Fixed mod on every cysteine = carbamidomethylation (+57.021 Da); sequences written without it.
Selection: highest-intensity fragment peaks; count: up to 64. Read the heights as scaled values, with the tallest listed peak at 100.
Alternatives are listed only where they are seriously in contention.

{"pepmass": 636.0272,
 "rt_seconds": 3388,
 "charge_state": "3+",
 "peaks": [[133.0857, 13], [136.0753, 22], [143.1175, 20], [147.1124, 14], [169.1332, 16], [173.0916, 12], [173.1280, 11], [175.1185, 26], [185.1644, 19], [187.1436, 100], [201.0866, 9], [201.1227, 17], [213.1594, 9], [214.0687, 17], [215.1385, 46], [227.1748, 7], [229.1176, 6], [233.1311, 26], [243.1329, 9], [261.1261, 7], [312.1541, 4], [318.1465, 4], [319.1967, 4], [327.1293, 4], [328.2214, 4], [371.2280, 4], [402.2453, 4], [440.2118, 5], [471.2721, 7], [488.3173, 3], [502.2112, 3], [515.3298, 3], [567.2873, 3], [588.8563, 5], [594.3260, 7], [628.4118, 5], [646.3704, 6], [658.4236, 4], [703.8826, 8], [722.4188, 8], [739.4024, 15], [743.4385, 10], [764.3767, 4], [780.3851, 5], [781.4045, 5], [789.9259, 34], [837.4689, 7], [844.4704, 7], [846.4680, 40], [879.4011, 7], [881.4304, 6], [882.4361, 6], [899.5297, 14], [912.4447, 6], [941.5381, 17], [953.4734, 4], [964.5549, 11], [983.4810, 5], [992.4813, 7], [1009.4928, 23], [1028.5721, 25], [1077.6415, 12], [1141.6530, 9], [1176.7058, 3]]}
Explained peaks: 147.11 (y1), 319.20 (y3), 594.33 (y5), 722.42 (y6), 964.55 (y8), 1077.64 (y9), 1176.71 (y10), 588.86 (y10^2), 646.37 (y11^2), 703.88 (y12^2), 739.40 (y13^2), 789.93 (y14^2), 846.47 (y15^2), 215.14 (b2), 328.22 (b3), 837.47 (y15-H2O^2), 187.14 (a2), 173.09 (internal TA), 185.16 (internal VL-CO), 213.16 (internal VL), 227.17 (internal LL)
Peptide: TLLTADDVLNKKFQATK
Confidence: very strong, 99%
Could also be: none
Monoisotopic mass: 1905.0571 Da
Mass error: +1.4 ppm
Bonds covered: 12 of 16

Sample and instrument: Protein cleavage by trypsin. Acquisition instrument: Q Exactive.